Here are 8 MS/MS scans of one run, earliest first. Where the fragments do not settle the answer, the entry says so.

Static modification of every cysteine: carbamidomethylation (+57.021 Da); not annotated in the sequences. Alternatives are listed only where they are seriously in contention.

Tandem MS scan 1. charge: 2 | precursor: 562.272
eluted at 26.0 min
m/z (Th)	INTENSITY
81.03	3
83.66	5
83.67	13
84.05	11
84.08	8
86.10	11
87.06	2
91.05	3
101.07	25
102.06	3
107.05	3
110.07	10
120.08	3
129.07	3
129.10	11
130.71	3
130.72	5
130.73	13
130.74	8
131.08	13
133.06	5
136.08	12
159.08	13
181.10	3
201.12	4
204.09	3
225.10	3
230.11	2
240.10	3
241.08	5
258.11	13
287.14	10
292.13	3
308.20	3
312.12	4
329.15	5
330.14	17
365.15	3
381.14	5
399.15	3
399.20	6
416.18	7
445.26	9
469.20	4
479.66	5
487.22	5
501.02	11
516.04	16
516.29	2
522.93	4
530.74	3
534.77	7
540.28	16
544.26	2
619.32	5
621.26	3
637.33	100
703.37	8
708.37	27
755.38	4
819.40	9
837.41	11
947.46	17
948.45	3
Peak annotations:
330.14,y3
540.28,y5
637.33,y6
708.37,y7
837.41,y8
159.08,b2
287.14,b3
416.18,b4
487.22,b5
619.32,y6-H2O
819.40,y8-H2O
947.46,y9-H2O
948.45,y9-NH3
399.15,b4-NH3
469.20,b5-H2O
131.08,a2
225.10,int(HS)
230.11,int(QE-CO)
240.10,int(QE-H2O)
258.11,int(QE)
308.20,int(PPI)
329.15,int(AQE)
445.26,int(PPIH)
84.05,imm E-H2O
86.10,imm L/I
101.07,imm Q
102.06,imm E
110.07,imm H
Ranking:
1) SAQEAPPIHSS (confidence 98%)
Cleavages seen: 6 of 10

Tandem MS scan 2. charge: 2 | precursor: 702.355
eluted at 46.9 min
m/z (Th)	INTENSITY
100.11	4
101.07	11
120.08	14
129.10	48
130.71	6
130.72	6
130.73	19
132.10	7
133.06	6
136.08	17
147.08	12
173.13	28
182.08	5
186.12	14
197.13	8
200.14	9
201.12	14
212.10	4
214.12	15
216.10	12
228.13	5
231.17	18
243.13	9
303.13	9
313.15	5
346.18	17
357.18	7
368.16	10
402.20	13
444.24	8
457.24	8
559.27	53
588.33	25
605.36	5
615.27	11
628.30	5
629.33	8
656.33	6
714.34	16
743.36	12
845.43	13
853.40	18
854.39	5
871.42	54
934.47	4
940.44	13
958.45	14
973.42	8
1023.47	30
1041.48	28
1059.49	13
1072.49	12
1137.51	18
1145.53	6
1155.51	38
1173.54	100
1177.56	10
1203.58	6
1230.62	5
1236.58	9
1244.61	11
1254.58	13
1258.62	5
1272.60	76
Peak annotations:
132.10,y1
231.17,y2
845.43,y8
1203.58,y11
201.12,b2
444.24,b4
559.27,b5
656.33,b6
743.36,b7
871.42,b8
958.45,b9
1059.49,b10
1173.54,b11
1272.60,b12
853.40,b8-H2O
854.39,b8-NH3
940.44,b9-H2O
1041.48,b10-H2O
1254.58,b12-H2O
628.30,b12-NH3++
173.13,a2
1244.61,a12
186.12,int(NV-CO)
214.12,int(NV)
216.10,int(SQ)
303.13,int(SQS)
313.15,int(PSQ)
402.20,int(STNV)
615.27,int(PSQSTN)
101.07,imm Q
Ranking:
1) SLKDDPSQSTNVL (confidence 99%)
Cleavages seen: 10 of 12

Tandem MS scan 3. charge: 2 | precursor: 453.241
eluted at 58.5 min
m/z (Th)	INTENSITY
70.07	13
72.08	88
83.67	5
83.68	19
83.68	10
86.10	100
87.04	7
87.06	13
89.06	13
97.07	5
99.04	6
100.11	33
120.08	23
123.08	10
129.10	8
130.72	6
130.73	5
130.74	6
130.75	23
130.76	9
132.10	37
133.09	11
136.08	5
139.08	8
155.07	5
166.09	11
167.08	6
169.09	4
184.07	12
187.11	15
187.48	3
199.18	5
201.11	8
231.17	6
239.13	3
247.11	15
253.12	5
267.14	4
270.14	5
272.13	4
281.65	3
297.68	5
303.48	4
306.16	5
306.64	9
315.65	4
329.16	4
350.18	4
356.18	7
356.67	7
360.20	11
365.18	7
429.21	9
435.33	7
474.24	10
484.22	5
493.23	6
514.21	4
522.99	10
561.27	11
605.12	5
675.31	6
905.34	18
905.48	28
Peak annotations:
132.10,y1
231.17,y2
247.11,b2
360.20,b3
474.24,b4
561.27,b5
675.31,b6
905.48,parent
429.21,int(LNSN)
72.08,imm V
86.10,imm L/I
87.06,imm N
Ranking:
1) VM[Oxidation]LNSNVL (confidence 95%)
Cleavages seen: 6 of 7

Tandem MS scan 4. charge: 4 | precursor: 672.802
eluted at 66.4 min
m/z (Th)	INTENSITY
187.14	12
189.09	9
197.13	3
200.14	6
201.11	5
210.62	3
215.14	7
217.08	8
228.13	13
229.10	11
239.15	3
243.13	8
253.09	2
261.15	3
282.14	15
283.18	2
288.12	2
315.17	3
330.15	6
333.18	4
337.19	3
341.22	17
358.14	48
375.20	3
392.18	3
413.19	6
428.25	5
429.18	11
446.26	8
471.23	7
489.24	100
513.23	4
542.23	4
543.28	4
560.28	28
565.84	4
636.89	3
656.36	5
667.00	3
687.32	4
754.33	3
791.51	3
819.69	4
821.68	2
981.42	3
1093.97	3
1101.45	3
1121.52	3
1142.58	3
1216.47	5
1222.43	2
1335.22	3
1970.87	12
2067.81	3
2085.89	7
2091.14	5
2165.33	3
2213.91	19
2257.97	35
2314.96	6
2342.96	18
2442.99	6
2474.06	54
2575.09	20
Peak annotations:
261.15,y2
513.23,y4
1101.45,y8
1216.47,y9
1970.87,y15
2085.89,y16
1093.97,y17++
2257.97,y18
2474.06,y20
2575.09,y21
215.14,b2
243.13,y2-H2O
542.23,y8-H2O++
197.13,b2-H2O
187.14,a2
288.12,int(SEA)
Ranking:
1) LTSEATDYGRQLHDDYFYHDEL (confidence 90%)
Cleavages seen: 10 of 21

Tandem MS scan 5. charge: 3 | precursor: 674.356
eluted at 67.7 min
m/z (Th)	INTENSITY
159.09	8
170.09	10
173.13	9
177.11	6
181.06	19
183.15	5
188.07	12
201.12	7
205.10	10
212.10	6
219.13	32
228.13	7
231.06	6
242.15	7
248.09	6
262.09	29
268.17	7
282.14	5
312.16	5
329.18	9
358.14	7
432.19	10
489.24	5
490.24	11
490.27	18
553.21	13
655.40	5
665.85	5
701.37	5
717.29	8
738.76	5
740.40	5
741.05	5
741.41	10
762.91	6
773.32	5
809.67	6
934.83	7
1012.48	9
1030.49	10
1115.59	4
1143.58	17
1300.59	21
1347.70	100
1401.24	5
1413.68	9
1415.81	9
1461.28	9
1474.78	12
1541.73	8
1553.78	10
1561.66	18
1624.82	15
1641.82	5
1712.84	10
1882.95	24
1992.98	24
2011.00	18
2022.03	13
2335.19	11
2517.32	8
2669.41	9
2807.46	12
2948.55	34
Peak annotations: -
Ranking: unidentified

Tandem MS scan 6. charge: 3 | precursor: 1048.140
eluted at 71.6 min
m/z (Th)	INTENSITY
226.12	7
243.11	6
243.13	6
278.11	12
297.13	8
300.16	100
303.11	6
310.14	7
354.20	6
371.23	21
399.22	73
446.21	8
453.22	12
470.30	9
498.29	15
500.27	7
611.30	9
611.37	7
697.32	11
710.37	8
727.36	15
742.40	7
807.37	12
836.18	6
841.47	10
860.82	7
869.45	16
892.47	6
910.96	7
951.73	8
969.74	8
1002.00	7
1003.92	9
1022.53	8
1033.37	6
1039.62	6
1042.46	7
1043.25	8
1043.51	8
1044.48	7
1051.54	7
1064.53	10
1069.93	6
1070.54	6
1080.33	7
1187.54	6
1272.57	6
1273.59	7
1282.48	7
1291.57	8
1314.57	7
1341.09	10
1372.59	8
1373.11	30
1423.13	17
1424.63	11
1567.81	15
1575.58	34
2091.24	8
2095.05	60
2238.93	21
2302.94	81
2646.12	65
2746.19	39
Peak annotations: -
Ranking: unassigned

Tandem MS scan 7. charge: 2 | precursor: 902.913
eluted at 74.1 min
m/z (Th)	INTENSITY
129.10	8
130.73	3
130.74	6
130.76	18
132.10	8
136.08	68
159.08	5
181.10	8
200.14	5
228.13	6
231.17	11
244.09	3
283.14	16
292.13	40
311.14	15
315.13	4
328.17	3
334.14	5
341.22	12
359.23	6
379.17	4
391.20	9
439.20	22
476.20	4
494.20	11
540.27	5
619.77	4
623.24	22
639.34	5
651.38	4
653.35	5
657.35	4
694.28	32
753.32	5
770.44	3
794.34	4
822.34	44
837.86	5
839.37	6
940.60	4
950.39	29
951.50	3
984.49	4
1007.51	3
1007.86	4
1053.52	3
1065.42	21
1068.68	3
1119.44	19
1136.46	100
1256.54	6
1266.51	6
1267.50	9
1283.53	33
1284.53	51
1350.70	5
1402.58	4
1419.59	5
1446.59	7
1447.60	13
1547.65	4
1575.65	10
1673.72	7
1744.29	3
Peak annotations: -
Ranking: unassigned

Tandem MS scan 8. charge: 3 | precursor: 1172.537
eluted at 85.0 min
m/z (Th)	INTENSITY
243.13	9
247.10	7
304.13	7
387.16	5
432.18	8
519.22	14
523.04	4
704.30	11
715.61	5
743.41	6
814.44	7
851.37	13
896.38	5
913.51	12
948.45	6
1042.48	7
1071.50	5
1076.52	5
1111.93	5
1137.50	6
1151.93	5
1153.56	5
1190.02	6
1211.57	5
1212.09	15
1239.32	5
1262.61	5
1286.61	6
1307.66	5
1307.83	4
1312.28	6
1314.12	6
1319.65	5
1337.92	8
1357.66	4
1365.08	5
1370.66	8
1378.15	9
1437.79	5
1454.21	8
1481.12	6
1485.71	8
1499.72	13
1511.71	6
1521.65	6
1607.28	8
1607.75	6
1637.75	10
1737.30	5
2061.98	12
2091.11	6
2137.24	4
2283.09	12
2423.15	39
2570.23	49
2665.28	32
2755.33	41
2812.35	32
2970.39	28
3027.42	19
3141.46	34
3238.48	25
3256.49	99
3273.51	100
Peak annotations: -
Ranking: not identified

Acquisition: Organism: Homo sapiens. The study profiles MHC class I-presented peptides of human induced pluripotent stem cells to find pluripotency-associated peptides that could serve as shared tumor-specific antigens. Three iPSC lines were analysed either untreated or after interferon gamma treatment to raise MHC-I levels, each in two technical injections. No digest: the peptides were measured without adding a protease. Measurements were performed with Q Exactive HF as the instrument.